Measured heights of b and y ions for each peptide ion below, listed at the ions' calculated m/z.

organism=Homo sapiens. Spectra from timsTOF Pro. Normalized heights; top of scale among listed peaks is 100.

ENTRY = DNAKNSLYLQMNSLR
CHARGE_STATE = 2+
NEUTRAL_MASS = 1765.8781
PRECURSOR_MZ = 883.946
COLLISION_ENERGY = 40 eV
m/z  Int.  assignment
230.077  79  b2
301.114  100  b3
489.278  98  y4
620.318  63  y5
630.284  62  b6
748.377  74  y6
861.461  84  y7
1024.524  62  y8
1137.609  49  y9
1224.641  33  y10
END

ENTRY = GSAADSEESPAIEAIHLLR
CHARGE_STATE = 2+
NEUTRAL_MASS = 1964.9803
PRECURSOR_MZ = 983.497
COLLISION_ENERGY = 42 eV
m/z  Int.  assignment
489.194  57  b6
538.346  7  y4
722.467  82  y6
834.311  17  b9
964.594  100  y8
1115.485  51  b12
1132.684  56  y10
END

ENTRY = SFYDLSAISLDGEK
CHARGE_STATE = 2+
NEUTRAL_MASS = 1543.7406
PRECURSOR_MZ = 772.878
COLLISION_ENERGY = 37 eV
m/z  Int.  assignment
448.204  36  y4
513.198  69  b4
561.288  42  y5
626.282  78  b5
648.320  95  y6
713.314  58  b6
761.404  86  y7
784.351  37  b7
832.441  100  y8
919.473  95  y9
1032.557  26  y10
1147.584  38  y11
1310.647  14  y12
END

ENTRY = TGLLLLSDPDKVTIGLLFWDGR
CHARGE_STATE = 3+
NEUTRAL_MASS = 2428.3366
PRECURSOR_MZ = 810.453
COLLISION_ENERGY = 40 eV
m/z  Int.  assignment
272.160  46  b3
347.167  52  y3
385.245  48  b4
498.329  50  b5
533.247  50  y4
611.413  53  b6
626.861  41  b12(2+)
677.385  41  b13(2+)
680.315  100  y5
698.445  34  b7
762.438  85  b15(2+)
793.399  62  y6
808.943  26  y14(2+)
813.472  37  b8
906.483  29  y7
909.973  63  y16(2+)
963.505  30  y8
966.515  34  y17(2+)
1023.057  43  y18(2+)
1076.589  33  y9
1079.599  38  y19(2+)
1153.646  32  b11
1177.636  45  y10
1252.715  55  b12
1353.762  42  b13
END

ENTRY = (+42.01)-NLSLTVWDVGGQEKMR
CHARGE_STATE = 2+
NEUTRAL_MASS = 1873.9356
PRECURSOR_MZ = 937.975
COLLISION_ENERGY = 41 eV
m/z  Int.  assignment
357.177  100  b3
470.261  22  b4
571.309  29  b5
748.377  24  y6
1304.642  18  y11
1405.689  15  y12
1518.773  12  y13
END

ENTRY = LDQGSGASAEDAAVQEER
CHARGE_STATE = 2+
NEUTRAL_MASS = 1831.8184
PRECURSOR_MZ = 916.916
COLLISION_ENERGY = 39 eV
m/z  Int.  assignment
414.198  38  b4
433.204  83  y3
558.252  73  b6
561.263  41  y4
629.289  68  b7
660.331  57  y5
716.321  100  b8
731.368  53  y6
787.358  84  b9
802.405  91  y7
917.432  88  y8
1031.428  74  b11
1046.475  34  y9
1102.465  44  b12
1117.512  70  y10
1173.502  41  b13
1204.544  65  y11
1272.570  35  b14
1275.581  45  y12
1332.603  30  y13
1419.635  54  y14
END

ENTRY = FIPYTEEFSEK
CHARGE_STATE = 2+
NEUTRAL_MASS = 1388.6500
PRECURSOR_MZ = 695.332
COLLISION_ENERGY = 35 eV
m/z  Int.  assignment
510.256  72  y4
768.341  70  y6
869.389  100  y7
1032.452  62  y8
1129.505  94  y9
END

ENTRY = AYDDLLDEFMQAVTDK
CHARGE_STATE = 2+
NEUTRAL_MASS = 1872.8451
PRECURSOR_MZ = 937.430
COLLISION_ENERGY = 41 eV
m/z  Int.  assignment
350.135  65  b3
363.187  66  y3
462.256  62  y4
465.162  41  b4
533.293  74  y5
578.246  66  b5
661.352  100  y6
691.330  62  b6
792.392  62  y7
806.357  36  b7
935.399  47  b8
939.460  52  y8
1068.503  48  y9
1183.530  62  y10
1213.508  42  b10
1296.614  38  y11
END